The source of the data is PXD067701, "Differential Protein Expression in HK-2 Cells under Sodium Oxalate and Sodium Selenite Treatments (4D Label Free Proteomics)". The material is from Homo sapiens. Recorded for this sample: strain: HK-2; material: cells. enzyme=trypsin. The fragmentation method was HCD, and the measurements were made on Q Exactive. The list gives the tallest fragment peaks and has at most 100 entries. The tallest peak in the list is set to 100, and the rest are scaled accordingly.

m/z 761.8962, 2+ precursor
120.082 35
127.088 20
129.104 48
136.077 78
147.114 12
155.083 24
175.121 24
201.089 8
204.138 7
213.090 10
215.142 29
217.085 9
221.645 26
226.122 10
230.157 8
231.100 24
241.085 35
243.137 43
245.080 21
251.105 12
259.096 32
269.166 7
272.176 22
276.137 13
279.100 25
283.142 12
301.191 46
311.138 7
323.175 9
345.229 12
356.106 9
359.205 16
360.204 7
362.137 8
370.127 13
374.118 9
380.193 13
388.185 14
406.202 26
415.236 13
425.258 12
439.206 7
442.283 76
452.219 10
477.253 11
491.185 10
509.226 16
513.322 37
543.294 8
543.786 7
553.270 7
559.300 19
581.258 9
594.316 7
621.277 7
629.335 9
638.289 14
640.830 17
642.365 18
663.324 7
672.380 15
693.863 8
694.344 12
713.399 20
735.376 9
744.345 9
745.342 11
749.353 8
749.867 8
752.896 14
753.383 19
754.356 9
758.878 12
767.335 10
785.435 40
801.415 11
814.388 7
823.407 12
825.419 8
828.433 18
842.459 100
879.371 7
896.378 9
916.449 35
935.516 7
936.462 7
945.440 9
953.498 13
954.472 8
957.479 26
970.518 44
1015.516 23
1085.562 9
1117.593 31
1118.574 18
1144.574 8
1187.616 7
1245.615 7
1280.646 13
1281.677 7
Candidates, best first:
  ELYFQGPSSNKPR (high)
Formula: C68H103N19O21
Monoisotopic mass: 1521.7576 Da
Matched intensity: 35%
Order taken from the database: E1-L2, P7-K11
Fragment ions: 120.08 = imm(F); 136.08 = imm(Y); 175.12 = y_1; 215.14 = a_2; 243.14 = b_2; 272.18 = y_2; 283.14 = internal QGP; 406.20 = b_3; 439.21 = internal YFQ; 477.25 = y_9-NH3^2; 553.27 = b_4; 559.30 = y_10^2; 640.83 = y_11^2; 663.32 = b_5-H2O; 752.90 = p-H2O^2; 753.38 = p-NH3^2; 785.44 = y_7; 842.46 = y_8; 953.50 = y_9-NH3; 970.52 = y_9; 1117.59 = y_10; 1280.65 = y_11